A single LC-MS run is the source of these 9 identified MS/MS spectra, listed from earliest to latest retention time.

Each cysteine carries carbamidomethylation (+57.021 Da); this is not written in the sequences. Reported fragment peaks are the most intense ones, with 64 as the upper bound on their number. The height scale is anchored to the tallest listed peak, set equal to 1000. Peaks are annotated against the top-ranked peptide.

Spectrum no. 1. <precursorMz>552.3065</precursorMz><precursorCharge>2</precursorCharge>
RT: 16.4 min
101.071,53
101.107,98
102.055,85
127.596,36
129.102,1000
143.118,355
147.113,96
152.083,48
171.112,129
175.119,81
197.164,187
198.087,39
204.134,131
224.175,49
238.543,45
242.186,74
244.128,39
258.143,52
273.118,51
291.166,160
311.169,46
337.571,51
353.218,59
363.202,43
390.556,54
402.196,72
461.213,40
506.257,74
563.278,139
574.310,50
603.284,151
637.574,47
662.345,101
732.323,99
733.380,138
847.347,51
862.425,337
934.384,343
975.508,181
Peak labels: 147.11 y1, 204.13 y2, 291.17 y3, 506.26 y5, 563.28 y6, 662.35 y7, 733.38 y8, 862.43 y9, 975.51 y10, 242.19 b2, 129.10 y1-H2O, 402.20 y4-NH3, 224.18 b2-H2O, 353.22 b3-H2O, 101.11 a1, 244.13 VGS internal, 273.12 GSQ internal, 101.07 immonium Q, 102.06 immonium E
Possible identities:
1) KIEAVGSQSGK	almost certain, 99%
Precursor error: +0.2 ppm; Protein match: Peptidyl-prolyl cis-trans isomerase (Bm9806, A0A0K0K0J4); Organism: Brugia malayi

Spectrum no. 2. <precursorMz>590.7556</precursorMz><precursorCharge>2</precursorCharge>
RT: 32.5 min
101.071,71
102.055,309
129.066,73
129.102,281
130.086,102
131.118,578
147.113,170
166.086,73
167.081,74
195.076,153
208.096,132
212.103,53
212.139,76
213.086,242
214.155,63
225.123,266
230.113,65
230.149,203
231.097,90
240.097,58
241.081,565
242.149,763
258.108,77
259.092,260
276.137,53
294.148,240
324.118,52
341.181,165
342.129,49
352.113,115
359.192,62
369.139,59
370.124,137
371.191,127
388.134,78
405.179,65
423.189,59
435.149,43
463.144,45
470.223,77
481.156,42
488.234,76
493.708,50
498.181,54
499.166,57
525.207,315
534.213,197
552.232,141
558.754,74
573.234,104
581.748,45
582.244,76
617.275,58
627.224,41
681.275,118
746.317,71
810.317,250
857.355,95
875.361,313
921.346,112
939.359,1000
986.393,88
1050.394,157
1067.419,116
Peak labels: 147.11 y1, 294.15 y2, 423.19 y3, 552.23 y4, 681.28 y5, 810.32 y6, 939.36 y7, 1067.42 y8, 534.21 y8(2+), 242.15 b2, 371.19 b3, 129.10 y1-H2O, 130.09 y1-NH3, 230.15 y2-CH4SO, 276.14 y2-H2O, 359.19 y3-CH4SO, 405.18 y3-H2O, 488.23 y4-CH4SO, 617.28 y5-CH4SO, 746.32 y6-CH4SO, 875.36 y7-CH4SO, 921.35 y7-H2O, 1050.39 y8-NH3, 525.21 y8-H2O(2+), 225.12 b2-NH3, 214.16 a2, 558.75 p-CH4SO(2+), 581.75 p-H2O(2+), 582.24 p-NH3(2+), 230.11 QE-CO internal, 231.10 EE-CO internal, 240.10 QE-H2O internal, 241.08 EE-H2O internal, 258.11 QE internal, 259.09 EE internal, 370.12 EEE-H2O internal, 388.13 EEE internal, 101.07 immonium Q, 102.06 immonium E
Possible identities:
1) IQEEEEEM(ox)K	almost certain, 99%
Precursor error: +0.1 ppm

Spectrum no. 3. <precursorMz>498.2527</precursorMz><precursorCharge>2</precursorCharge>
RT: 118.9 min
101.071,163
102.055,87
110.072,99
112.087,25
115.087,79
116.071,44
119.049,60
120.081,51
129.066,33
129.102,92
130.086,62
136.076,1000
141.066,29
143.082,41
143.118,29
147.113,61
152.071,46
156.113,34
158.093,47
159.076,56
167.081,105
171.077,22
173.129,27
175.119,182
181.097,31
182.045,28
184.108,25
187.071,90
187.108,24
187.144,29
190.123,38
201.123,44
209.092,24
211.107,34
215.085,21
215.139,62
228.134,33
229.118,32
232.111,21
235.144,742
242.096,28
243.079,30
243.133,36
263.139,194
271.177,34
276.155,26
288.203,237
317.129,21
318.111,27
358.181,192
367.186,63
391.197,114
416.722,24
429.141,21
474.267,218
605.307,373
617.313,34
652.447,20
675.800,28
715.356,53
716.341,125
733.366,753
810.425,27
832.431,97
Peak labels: 175.12 y1, 288.20 y2, 474.27 y4, 605.31 y5, 733.37 y6, 367.19 y6(2+), 832.43 y7, 416.72 y7(2+), 263.14 b2, 391.20 b3, 158.09 y1-NH3, 271.18 y2-NH3, 715.36 y6-H2O, 716.34 y6-NH3, 358.18 y6-H2O(2+), 235.14 a2, 159.08 GE-CO internal, 187.07 GE internal, 215.14 EI-CO internal, 228.13 VQ internal, 243.13 EI internal, 317.13 QMG internal, 318.11 MGE internal, 101.07 immonium Q, 102.06 immonium E, 112.09 immonium R-NH3, 136.08 immonium Y
Possible identities:
1) YVQMGEIR	almost certain, 99%
Precursor error: +0.2 ppm; Protein match: Branched-chain-amino-acid aminotransferase (Bma-bcat-1, A0A0H5S0C9); Organism: Brugia malayi

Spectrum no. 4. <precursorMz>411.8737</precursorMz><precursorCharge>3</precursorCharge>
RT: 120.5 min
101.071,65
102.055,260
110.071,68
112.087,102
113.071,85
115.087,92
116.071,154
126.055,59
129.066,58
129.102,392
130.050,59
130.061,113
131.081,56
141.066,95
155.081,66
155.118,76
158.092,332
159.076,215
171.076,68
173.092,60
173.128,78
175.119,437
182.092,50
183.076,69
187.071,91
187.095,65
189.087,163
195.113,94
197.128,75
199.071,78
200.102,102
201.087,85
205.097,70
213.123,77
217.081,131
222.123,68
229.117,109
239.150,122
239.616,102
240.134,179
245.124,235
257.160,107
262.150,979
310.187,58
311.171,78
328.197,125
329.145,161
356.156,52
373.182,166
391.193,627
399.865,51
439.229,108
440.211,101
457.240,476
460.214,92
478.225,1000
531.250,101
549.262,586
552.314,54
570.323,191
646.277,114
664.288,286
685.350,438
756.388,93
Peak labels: 175.12 y1, 262.15 y2, 391.19 y3, 478.23 y4, 239.62 y4(2+), 549.26 y5, 664.29 y6, 257.16 b2, 328.20 b3, 457.24 b4, 570.32 b5, 685.35 b6, 756.39 b7, 158.09 y1-NH3, 245.12 y2-NH3, 373.18 y3-H2O, 187.10 y3-H2O(2+), 460.21 y4-H2O, 531.25 y5-H2O, 646.28 y6-H2O, 239.15 b2-H2O, 240.13 b2-NH3, 310.19 b3-H2O, 311.17 b3-NH3, 439.23 b4-H2O, 440.21 b4-NH3, 552.31 b5-H2O, 131.08 AS-CO internal, 141.07 AS-H2O internal, 159.08 AS internal, 173.09 AE-CO internal, 183.08 AE-H2O internal, 187.07 DA internal, 189.09 SE-CO internal, 199.07 SE-H2O internal, 200.10 QA internal, 201.09 AE internal, 217.08 SE internal, 229.12 LD internal, 329.15 QAE internal, 101.07 immonium Q, 102.06 immonium E, 112.09 immonium R-NH3
Possible identities:
1) KQAELDASESR	almost certain, 99%
Precursor error: -0.3 ppm

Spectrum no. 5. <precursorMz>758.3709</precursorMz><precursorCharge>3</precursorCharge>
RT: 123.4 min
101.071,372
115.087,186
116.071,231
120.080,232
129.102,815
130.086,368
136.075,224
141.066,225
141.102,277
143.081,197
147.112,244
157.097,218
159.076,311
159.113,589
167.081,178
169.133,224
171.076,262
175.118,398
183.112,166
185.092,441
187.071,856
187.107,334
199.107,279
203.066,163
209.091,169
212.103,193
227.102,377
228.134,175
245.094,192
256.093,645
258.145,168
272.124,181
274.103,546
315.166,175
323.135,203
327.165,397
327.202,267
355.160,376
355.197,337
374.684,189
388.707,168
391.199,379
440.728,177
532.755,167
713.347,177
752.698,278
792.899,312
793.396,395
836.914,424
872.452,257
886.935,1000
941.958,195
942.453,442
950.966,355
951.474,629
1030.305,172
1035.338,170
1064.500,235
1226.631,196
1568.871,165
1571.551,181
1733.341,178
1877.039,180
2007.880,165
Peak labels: 147.11 y1, 391.20 y3, 872.45 y8, 1226.63 y11, 792.90 y15(2+), 886.94 y17(2+), 950.97 y18(2+), 187.07 b2, 274.10 b3, 941.96 b19(2+), 129.10 y1-H2O, 130.09 y1-NH3, 327.20 y3-CH4SO, 942.45 y18-NH3(2+), 256.09 b3-H2O, 355.16 b4-H2O, 159.08 a2, 752.70 p-NH3(3+), 272.12 SPS internal, 315.17 SVQ internal, 355.20 PEK internal, 101.07 immonium Q, 793.40 y15(2+) 13C, 951.47 y18(2+) 13C
Possible identities:
1) ADSVQTSPSSSPEKPVTPSPM(ox)K	highly likely, 90%
Precursor error: +0.7 ppm

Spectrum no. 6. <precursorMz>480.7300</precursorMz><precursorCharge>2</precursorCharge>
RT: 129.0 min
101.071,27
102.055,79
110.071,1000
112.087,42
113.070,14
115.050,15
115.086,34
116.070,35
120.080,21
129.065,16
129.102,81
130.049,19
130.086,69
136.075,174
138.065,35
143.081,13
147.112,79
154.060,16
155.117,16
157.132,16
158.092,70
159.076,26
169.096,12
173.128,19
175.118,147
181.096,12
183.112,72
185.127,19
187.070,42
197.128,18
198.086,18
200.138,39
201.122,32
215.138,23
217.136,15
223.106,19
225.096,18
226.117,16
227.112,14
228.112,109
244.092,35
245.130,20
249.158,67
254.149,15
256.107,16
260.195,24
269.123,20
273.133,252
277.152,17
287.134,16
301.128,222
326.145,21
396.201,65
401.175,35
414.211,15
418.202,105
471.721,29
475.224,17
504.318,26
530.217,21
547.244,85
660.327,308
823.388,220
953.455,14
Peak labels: 175.12 y1, 418.20 y4, 547.24 y5, 660.33 y6, 823.39 y7, 301.13 b2, 414.21 b3, 158.09 y1-NH3, 287.13 y2-NH3, 401.18 y4-NH3, 530.22 y5-NH3, 396.20 b3-H2O, 273.13 a2, 471.72 p-H2O(2+), 115.05 GG internal, 159.08 EG-CO internal, 187.07 EG internal, 244.09 EGG internal, 249.16 YL-CO internal, 277.15 YL internal, 102.06 immonium E, 110.07 immonium H, 112.09 immonium R-NH3, 136.08 immonium Y
Possible identities:
1) HYLEGGER	almost certain, 99%
Precursor error: -0.7 ppm

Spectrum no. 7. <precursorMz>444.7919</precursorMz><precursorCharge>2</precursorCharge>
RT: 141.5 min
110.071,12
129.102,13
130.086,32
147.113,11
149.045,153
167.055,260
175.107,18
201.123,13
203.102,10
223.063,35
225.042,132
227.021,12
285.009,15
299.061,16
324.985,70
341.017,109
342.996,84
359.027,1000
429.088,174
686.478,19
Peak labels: 147.11 y1, 686.48 y6, 203.10 b2, 129.10 y1-H2O, 130.09 y1-NH3, 175.11 a2
Possible identities:
1) TTSLLLLK	highly likely, 90%
Precursor error: +0.1 ppm; Protein match: Dynein heavy chain, cytoplasmic (Bma-dhc-1, A0A1P6C721); Organism: Brugia malayi

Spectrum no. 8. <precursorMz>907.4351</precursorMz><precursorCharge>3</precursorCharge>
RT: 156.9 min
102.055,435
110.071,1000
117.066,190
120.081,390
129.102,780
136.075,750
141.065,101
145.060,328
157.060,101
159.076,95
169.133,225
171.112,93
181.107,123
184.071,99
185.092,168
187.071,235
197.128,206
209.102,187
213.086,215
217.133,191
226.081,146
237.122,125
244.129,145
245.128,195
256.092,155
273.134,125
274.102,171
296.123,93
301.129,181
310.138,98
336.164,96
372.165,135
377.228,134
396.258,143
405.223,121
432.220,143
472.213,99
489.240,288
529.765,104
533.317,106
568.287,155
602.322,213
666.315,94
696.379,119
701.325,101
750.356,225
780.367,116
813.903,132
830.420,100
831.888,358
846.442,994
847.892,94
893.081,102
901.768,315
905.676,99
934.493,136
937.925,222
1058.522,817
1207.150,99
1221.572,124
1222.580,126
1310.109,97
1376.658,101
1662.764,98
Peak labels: 432.22 y4, 489.24 y5, 602.32 y6, 846.44 y8, 1058.52 y10, 529.77 y10(2+), 1221.57 y11, 145.06 b2, 274.10 b3, 750.36 b14(2+), 1662.76 b15, 831.89 b15(2+), 937.93 b17(2+), 129.10 y1-H2O, 244.13 y2-NH3, 472.21 y5-NH3, 256.09 b3-H2O, 117.07 a2, 159.08 GE-CO internal, 169.13 PV-CO internal, 171.11 VA internal, 181.11 AH-CO internal, 185.09 PD-CO internal, 187.07 GE internal, 197.13 PV internal, 209.10 AH internal, 213.09 PD internal, 217.13 PF-CO internal, 245.13 PF internal, 273.13 HY-CO internal, 301.13 HY internal, 310.14 PDP internal, 372.17 AHY internal, 396.26 KPVA internal, 405.22 PVAH internal, 568.29 PVAHY internal, 102.06 immonium E, 110.07 immonium H, 120.08 immonium F, 136.08 immonium Y, 1222.58 y11 13C
Possible identities:
1) SGENSDTYLKPVAHYPDPFLGGNNK	highly likely, 90%
Precursor error: -1.6 ppm; Protein match: glutamine synthetase (Bm13752, A0A4E9F1V3); Organism: Brugia malayi

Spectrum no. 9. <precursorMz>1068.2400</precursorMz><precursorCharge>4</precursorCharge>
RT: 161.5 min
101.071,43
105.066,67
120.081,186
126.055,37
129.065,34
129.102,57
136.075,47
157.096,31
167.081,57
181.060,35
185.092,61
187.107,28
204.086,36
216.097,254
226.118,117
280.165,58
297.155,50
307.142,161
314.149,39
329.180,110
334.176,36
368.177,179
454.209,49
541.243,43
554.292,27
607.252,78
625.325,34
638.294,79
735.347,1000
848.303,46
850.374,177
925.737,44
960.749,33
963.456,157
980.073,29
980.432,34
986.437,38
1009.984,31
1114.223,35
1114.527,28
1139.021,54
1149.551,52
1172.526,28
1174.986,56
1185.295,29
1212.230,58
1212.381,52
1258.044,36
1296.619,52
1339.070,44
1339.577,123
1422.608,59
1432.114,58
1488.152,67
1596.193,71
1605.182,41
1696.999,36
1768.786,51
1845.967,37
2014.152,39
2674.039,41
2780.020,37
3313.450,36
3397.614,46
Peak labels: 307.14 y2, 454.21 y3, 541.24 y4, 638.29 y5, 735.35 y6, 368.18 y6(2+), 850.37 y7, 963.46 y8, 1149.55 y10, 1296.62 y11, 216.10 b2, 329.18 b3, 554.29 b5, 625.33 b6, 1339.07 b25(2+), 129.10 y1-H2O, 1422.61 b27-NH3(2+), 1596.19 b30-NH3(2+), 157.10 PS-CO internal, 167.08 PS-H2O internal, 185.09 PS internal, 187.11 SV internal, 226.12 PQ internal, 297.16 PQA internal, 334.18 FSV internal, 101.07 immonium Q, 120.08 immonium F, 1339.58 b25(2+) 13C
Possible identities:
1) SQLPQASM(ox)SDDITTGNKLENQGDDDPSIFSVLDPPSFCK	highly likely, 90%
Precursor error: -1.3 ppm; Protein match: Bm12956 (Bm12956, A0A0K0IWE1); Organism: Brugia malayi

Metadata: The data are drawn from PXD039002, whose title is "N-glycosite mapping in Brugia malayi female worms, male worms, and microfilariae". The material is from Brugia malayi. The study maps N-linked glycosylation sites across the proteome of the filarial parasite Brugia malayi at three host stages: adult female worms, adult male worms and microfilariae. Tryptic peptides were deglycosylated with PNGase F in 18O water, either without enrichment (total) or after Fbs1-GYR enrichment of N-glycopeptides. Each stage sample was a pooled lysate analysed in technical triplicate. The protein sample was treated with trypsin for digestion. Spectra were acquired on Q Exactive.